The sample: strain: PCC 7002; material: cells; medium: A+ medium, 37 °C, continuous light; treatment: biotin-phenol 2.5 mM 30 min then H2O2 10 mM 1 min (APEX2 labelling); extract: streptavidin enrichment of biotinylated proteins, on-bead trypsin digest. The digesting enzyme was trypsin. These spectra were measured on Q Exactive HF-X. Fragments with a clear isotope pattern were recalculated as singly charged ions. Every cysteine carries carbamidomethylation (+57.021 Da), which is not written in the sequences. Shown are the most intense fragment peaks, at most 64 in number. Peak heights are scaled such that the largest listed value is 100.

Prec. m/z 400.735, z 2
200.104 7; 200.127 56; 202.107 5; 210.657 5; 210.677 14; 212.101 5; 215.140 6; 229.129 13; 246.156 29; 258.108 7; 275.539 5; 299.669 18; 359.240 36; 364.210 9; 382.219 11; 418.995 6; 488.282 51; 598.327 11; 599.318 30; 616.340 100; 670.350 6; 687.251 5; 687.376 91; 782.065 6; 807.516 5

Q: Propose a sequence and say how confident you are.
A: LAQELAR, 99%

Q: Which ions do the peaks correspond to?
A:
y2: 246.156
y3: 359.240
y4: 488.282
y5: 616.340
y6: 687.376
y2-NH3: 229.129
y5-H2O: 598.327
y5-NH3: 599.318
y5-H2O 2+: 299.669
y6-NH3: 670.350
internal-AQ: 200.104
internal-QE: 258.108